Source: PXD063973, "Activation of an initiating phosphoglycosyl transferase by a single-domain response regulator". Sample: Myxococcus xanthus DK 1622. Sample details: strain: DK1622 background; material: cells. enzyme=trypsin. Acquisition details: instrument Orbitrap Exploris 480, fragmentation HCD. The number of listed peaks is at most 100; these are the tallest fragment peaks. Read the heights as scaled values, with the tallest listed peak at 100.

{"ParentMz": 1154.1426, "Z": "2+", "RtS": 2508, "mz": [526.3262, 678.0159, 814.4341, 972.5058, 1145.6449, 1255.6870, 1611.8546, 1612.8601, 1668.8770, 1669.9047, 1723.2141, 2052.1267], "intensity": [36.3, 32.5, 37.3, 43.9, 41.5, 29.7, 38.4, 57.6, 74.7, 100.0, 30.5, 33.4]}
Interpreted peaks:
mz,ion
814.4341,y7
972.5058,y9
1255.6870,y12
1611.8546,y16
1668.8770,y17
526.3262,b5
1145.6449,precursor-NH3++
1612.8601,y16 isotope
Peptide: LIGELLGPGAMLAVSAPLDTVNR - very likely, 90%
Calculated mass: 2306.2668 Da
Mass error: +1.7 ppm
Bonds covered: 6 of 22
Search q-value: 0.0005
From protein: Polyketide synthase (MXAN_4297, Q1D4F1)